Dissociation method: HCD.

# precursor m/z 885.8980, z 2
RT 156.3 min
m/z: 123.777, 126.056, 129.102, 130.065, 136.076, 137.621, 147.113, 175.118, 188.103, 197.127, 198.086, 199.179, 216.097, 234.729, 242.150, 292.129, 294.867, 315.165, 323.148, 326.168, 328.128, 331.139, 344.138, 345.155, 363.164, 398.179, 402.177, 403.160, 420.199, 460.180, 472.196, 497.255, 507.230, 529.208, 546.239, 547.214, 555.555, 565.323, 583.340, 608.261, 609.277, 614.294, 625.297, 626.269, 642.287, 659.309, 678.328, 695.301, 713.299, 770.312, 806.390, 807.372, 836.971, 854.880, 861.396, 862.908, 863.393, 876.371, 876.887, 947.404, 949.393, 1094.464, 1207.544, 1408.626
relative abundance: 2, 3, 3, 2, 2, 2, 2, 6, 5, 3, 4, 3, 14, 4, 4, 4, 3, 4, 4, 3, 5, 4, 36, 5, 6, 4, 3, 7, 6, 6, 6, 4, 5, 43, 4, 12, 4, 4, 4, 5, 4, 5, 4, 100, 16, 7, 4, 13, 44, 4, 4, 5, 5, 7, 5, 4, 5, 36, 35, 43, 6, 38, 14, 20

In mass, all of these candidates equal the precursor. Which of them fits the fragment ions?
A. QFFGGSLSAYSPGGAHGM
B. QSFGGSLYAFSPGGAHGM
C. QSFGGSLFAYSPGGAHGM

Choose C, QSFGGSLFAYSPGGAHGM. Matches among the b and y ions: 7 for A, 10 for B and 12 for C.

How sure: 0.99
Peak labels: {"136.076": "Y immonium", "188.103": "a2", "198.086": "b2-H2O", "216.097": "b2", "292.129": "SFG internal", "315.165": "GGSL internal", "323.148": "GGAH internal", "344.138": "y3", "345.155": "b3-H2O", "363.164": "b3", "402.177": "b4-H2O", "403.160": "b4-NH3", "420.199": "PGGAH internal", "460.180": "b5-NH3", "472.196": "y5", "529.208": "y6", "546.239": "b6-H2O", "547.214": "b6-NH3", "626.269": "y7", "659.309": "b7-H2O", "695.301": "y8-H2O", "713.299": "y8", "806.390": "b8-H2O", "807.372": "b8-NH3", "876.371": "y9", "876.887": "p-H2O 2+", "947.404": "y10", "1094.464": "y11", "1207.544": "y12", "1408.626": "y15"}